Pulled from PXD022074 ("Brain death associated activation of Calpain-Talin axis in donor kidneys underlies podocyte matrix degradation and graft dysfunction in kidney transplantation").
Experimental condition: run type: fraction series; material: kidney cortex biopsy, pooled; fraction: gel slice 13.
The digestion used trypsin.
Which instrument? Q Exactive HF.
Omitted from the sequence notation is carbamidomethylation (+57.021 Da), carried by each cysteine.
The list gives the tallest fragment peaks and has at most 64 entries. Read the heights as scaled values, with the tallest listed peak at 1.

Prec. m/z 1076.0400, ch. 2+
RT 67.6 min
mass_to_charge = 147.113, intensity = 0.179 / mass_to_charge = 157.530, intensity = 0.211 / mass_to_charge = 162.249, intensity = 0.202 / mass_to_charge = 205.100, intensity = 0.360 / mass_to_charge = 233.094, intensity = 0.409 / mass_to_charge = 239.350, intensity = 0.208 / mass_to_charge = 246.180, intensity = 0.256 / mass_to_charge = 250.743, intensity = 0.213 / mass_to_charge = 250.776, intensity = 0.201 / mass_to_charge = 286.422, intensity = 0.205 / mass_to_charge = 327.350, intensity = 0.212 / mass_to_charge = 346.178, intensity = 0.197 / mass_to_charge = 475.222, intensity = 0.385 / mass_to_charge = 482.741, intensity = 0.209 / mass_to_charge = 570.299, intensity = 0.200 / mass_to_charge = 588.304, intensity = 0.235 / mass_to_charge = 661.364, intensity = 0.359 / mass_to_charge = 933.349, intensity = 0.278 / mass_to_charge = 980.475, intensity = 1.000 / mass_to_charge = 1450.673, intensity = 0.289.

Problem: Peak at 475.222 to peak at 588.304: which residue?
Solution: A difference of 113.082 is observed; it matches leucine or isoleucine (L/I), residue mass 113.084.

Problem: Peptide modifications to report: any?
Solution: No, none.

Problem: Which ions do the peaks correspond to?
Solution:
980.475: y9
233.094: b2
475.222: b4
205.100: a2
661.364: y6
1450.673: y13
246.180: y2
588.304: b5
346.178: b3
147.113: y1

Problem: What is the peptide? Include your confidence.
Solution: {"TMLELLNQLDGFDSRGDVK": 0.99}

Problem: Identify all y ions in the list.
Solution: y1, y2, y6, y9 and y13.

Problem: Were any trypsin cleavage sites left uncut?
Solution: 1, C-terminal to R15.

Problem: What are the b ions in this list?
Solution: b2, b3, b4 and b5.

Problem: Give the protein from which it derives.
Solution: 26S proteasome regulatory subunit 4 (PSMC1, P62191), residues 308 to 326.